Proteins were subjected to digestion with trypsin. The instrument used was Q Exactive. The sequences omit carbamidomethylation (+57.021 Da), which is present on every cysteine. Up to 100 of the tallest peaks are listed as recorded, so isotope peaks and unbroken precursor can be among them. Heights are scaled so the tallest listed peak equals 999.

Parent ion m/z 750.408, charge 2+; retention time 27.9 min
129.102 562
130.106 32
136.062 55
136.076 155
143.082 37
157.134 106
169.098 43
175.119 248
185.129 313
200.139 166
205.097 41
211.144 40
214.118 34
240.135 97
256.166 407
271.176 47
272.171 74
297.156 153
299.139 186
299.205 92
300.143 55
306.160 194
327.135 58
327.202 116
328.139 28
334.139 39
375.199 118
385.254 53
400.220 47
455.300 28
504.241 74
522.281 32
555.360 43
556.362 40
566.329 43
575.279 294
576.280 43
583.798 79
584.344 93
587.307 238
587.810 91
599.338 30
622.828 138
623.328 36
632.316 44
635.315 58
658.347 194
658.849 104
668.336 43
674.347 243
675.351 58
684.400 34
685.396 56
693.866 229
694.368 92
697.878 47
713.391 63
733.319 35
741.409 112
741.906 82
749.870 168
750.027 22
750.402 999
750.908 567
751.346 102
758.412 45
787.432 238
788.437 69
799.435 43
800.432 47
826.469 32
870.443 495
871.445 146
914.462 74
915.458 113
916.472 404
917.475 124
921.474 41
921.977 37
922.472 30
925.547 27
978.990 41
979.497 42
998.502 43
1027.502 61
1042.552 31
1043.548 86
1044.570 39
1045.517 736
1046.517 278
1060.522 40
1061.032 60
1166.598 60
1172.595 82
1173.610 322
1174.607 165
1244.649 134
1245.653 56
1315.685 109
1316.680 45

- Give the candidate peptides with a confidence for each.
  1. IAAAKEELVAEAER (99%)

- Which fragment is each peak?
  int(AA) (143.082); a2 (157.134); y1 (175.119); b2 (185.129); int(AK) (200.139); int(AAA) (214.118); b3 (256.166); int(AAK) (271.176); a4 (299.205); b4 (327.202); y3 (375.199); int(AAKE) (400.220); b5 (455.300); y4 (504.241); b6-H2O (566.329); y5 (575.279); y5 13C (576.280); b6 (584.344); y10++ (587.307); y10++ 13C (587.810); y11++ (622.828); y11++ 13C (623.328); y12++ (658.347); y12++ 13C (658.849); y6 (674.347); y6 13C (675.351); y13++ (693.866); y13++ 13C (694.368); b7 (713.391); p-H2O++ (741.409); p-H2O++ 13C (741.906); p++ (750.402); p++ 13C (750.908); y7 (787.432); y7 13C (788.437); b8 (826.469); y8 (916.472); y8 13C (917.475); y9-H2O (1027.502); y9 (1045.517); y9 13C (1046.517); y10 (1173.610); y10 13C (1174.607); y11 (1244.649); y11 13C (1245.653); y12 (1315.685); y12 13C (1316.680)
Probable co-eluting peptide: YYEKDDEAVLPR (2+), giving y2 (272.171); b2 (327.135); y3 (385.254); y5 (555.360); y6 (684.400); y7 (799.435); y8 (914.462); y9 (1042.552)